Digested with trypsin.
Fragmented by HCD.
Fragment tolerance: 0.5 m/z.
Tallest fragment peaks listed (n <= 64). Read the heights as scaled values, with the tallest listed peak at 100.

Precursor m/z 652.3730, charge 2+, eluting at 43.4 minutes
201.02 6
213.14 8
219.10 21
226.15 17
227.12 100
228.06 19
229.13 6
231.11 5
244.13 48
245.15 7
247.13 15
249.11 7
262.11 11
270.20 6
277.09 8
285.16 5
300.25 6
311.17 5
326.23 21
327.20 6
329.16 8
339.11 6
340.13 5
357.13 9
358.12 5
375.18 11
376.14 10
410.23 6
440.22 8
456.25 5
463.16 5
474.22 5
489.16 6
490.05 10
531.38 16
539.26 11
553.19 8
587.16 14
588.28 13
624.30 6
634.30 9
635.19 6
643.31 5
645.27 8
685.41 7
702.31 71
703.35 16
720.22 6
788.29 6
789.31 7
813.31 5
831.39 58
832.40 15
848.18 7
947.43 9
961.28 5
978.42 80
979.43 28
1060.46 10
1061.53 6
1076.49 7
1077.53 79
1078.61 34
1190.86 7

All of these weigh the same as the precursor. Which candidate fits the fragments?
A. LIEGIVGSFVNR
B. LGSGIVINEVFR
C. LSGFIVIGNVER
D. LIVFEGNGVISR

D fits best. Ion matches (b and y): 5 for A, 1 for B, 2 for C and 14 for D.

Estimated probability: 0.99
Annotated peaks:
262.11  y2
375.18  y3
474.22  y4
531.38  y5
645.27  y6
702.31  y7
831.39  y8
978.42  y9
490.05  y9(2+)
1077.53  y10
539.26  y10(2+)
227.12  b2
326.23  b3
244.13  y2-H2O
357.13  y3-H2O
685.41  y7-NH3
1060.46  y10-NH3
643.31  precursor-H2O(2+)
703.35  y7 13C
832.40  y8 13C
979.43  y9 13C
1061.53  y10-NH3 13C
1078.61  y10 13C